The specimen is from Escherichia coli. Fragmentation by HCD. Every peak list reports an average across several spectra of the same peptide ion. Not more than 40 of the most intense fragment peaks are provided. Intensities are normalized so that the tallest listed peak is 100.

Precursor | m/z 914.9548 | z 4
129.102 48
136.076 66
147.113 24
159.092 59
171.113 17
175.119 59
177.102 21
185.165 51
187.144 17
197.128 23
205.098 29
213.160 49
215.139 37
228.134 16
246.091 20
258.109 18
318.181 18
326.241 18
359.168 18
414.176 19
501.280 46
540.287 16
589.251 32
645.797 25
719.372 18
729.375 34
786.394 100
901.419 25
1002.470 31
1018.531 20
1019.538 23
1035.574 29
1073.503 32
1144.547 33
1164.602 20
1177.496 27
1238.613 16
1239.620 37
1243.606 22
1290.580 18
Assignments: 175.119 (y(1) +R); 1035.574 (y(8)); 213.160 (b(2) +VI); 326.241 (b(3) +L); 185.165 (a(2)); 258.109 (int ADA); 136.076 (immonium Y); 159.092 (immonium W)
Best hit: VILVNSNPATIM[Oxidation]TDPEM[Oxidation]ADATYIEPIHWEVVR, probability 60%